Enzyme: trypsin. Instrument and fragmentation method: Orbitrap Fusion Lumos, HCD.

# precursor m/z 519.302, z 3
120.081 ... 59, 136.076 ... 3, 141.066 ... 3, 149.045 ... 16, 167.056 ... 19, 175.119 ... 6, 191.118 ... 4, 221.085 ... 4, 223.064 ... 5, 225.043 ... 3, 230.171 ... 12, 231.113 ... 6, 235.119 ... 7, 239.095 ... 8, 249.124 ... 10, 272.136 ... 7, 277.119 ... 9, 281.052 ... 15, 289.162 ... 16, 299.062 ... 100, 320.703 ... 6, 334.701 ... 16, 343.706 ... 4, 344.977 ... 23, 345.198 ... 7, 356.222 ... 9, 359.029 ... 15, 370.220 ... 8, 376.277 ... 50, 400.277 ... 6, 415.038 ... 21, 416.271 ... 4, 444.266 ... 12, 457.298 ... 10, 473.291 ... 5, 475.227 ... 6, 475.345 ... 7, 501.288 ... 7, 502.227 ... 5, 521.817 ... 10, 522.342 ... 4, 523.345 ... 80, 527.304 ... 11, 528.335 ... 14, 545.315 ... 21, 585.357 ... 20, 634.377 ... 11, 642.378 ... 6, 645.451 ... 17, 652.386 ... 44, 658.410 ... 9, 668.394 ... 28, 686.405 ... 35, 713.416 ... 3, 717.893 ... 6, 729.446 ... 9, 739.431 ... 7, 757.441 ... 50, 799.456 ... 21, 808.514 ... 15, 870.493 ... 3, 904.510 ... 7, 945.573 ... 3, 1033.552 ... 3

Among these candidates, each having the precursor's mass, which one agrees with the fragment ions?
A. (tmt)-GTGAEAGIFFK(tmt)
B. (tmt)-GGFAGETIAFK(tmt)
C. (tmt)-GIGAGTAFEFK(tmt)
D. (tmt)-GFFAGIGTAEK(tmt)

Answer C: (tmt)-GIGAGTAFEFK(tmt).

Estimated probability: 99%
Annotation: 120.081 imm. F, 230.171 whole tag, 249.124 internal FE-CO, 277.119 internal FE, 376.277 y1, 400.277 b2, 457.298 b3, 523.345 y2, 528.335 b4, 585.357 b5, 634.377 y3-H2O, 652.386 y3, 658.410 a6, 668.394 b6-H2O, 686.405 b6, 729.446 a7, 739.431 b7-H2O, 757.441 b7, 799.456 y4, 870.493 y5, 904.510 b8, 1033.552 b9